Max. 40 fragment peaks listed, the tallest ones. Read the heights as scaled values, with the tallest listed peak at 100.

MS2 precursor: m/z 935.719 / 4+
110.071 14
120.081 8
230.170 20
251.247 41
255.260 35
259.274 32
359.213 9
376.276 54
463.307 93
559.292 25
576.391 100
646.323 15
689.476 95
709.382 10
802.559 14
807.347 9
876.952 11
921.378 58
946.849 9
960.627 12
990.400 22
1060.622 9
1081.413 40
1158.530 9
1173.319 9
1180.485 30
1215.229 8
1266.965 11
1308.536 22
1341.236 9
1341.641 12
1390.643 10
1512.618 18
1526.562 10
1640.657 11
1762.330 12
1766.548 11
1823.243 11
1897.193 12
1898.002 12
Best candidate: (tmt)-EAESC(cam)DC(cam)VQGFQLTHSLGGGTGAGMGTLLISK(tmt)
Confidence in the match: high
Mods: a TMT 6/10/11-plex tag on the N-terminus, carbamidomethylation on C5, carbamidomethylation on C7 and a TMT 6/10/11-plex tag on K32; Molecular formula: C152[13C]8H261N41[15N]2O53S3; Calculated monoisotopic mass: 3738.8421 Da; Intensity explained: 66%; Bond coverage: 14 of 31; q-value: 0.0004; Source protein: Tubulin beta chain (MGAL_10B069054, A0A8B6BWE2); Residues: 123-154; Precursor neutral mass: 3738.847 Da; Stretches of unproven order: A2-E3, C5-D6, G10-F11, Q12-M25, G26-T27
What each peak is: 376.276: y1 +K(tmt); 463.307: y2 +S; 576.391: y3 +I; 689.476: y4 +L; 802.559: y5 +L; 960.627: y7 +GT; 359.213: b1 +(tmt)-E; 559.292: b3 +AE; 646.323: b4 +S; 921.378: b6 +C(cam)D; 1081.413: b7 +C(cam); 1180.485: b8 +V; 1308.536: b9 +Q; 1512.618: b11 +GF; 110.071: imm. H; 120.081: imm. F; 230.170: intact tag

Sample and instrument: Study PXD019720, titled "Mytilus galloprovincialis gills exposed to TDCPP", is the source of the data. The sample was taken from Mytilus galloprovincialis. Conditions of this sample: run type: fraction series; material: gills; mixed conditions: control, solvent control (acetone) and TDCPP 10 µg/L at 7 and 28 days; extract: high pH reversed-phase peptide fraction; fraction: fraction 5. For digestion, trypsin was used. Data were collected on LTQ Orbitrap Elite.